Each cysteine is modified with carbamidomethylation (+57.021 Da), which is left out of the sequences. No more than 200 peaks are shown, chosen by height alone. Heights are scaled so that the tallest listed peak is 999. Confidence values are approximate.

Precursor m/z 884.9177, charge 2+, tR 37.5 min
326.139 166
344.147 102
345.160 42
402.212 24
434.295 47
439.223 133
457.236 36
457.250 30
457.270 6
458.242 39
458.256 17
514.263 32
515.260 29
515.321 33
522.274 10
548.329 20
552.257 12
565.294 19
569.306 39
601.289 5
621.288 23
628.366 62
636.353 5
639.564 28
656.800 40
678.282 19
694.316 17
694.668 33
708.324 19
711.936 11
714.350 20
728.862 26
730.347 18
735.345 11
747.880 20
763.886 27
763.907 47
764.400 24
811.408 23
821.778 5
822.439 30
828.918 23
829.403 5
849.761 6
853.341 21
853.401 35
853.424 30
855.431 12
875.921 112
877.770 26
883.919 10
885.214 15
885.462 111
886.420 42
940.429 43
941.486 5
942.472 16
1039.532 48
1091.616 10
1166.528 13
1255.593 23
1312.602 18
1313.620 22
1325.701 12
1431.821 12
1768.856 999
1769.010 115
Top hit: (ac)-AETIGSEVSSMSDKSAK
Reliability: 0.90
PTMs: acetylation on the N-terminus; Elemental formula: C71H121N19O31S; Monoisotopic mass: 1767.8197 Da; Precursor mass error: +0.7 ppm; Bond coverage: 7 of 16; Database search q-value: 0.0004; Stretches of unproven order: A1-E2, E7-V8, S10-K17
Matched peaks: {"326.14": "b3-H2O+", "439.22": "b4-H2O+", "875.92": "precursor-H2O++", "344.15": "b3+", "940.43": "y9+", "656.80": "y13++", "457.24": "b4+", "853.40": "y8+", "763.89": "y15++", "1255.59": "y12+", "1312.60": "y13+", "601.29": "b6+", "829.40": "b8+"}

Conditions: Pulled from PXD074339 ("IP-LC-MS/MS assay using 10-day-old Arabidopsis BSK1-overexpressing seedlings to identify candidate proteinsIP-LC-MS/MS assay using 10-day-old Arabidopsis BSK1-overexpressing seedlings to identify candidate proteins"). Source species: Arabidopsis thaliana. Experimental condition: material: seedlings; time: 10 days; extract: anti-GFP immunoprecipitation. The digesting enzyme was trypsin. Mass spectrometer timsTOF Pro, fragmentation CID.